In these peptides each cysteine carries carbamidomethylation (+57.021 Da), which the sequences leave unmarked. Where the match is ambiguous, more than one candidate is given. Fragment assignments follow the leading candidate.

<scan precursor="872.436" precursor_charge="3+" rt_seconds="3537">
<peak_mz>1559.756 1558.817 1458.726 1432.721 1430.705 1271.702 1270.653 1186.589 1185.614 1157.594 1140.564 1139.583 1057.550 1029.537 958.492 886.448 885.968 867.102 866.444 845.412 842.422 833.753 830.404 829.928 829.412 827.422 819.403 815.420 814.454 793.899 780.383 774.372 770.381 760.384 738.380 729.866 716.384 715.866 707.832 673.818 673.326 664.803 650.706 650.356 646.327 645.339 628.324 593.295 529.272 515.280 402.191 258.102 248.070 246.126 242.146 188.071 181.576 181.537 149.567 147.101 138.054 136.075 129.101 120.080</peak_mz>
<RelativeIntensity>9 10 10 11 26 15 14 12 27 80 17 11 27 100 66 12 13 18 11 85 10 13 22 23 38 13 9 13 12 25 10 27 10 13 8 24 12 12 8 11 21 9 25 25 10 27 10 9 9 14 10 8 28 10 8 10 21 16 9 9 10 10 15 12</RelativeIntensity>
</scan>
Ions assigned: y7 at 774.372 | y8 +A at 845.412 | y9 +I at 958.492 | y10 +A at 1029.537 | y10²⁺ at 515.280 | y11 +Q at 1157.594 | y12 +I at 1270.653 | y13 +C at 1430.705 | y13²⁺ at 715.866 | b2 +SC at 248.070 | b5 +IKR at 645.339 | b6 +D at 760.384 | b9 +SPI at 1057.550 | b9²⁺ at 529.272 | b10 +Q at 1185.614 | b10²⁺ at 593.295 | b11²⁺ +C at 673.326 | b12 +I at 1458.726 | b12²⁺ at 729.866 | b13²⁺ +Q at 793.899 | b14²⁺ +A at 829.412 | b15²⁺ +I at 885.968 | y11-H2O at 1139.583 | y11-NH3 at 1140.564 | y15-H2O²⁺ at 827.422 | b5-NH3 at 628.324 | b11-NH3²⁺ at 664.803 | precursor-H2O³⁺ at 866.444
Best candidate: SCIKRDSPIQCIQAIAENRADAV (prob. 99%)
PTMs: only the fixed ones | Theoretical neutral mass: 2614.2956 Da | Explained intensity: 63% | Cleavages seen: 11 of 22 | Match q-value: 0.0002 | Precursor neutral mass: 2614.286 Da | Residues whose order the peaks leave open: S1-C2, I3-R5, S7-I9, E17-V23

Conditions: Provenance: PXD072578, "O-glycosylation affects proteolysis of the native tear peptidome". In terms of species, the sample is from Homo sapiens. Endogenous (native) tear fluid peptides were profiled to characterise circulating O-glycopeptides and how O-glycan proximity affects proteolytic cleavage. Tear fluid from two individual donors and one pooled sample was analysed label-free without enzymatic digestion. Conditions of this sample: material: tear fluid; extract: endogenous peptides (10 kDa filtrate). The peptides were analyzed without enzymatic digestion. How were the spectra acquired? On Orbitrap Eclipse, using HCD.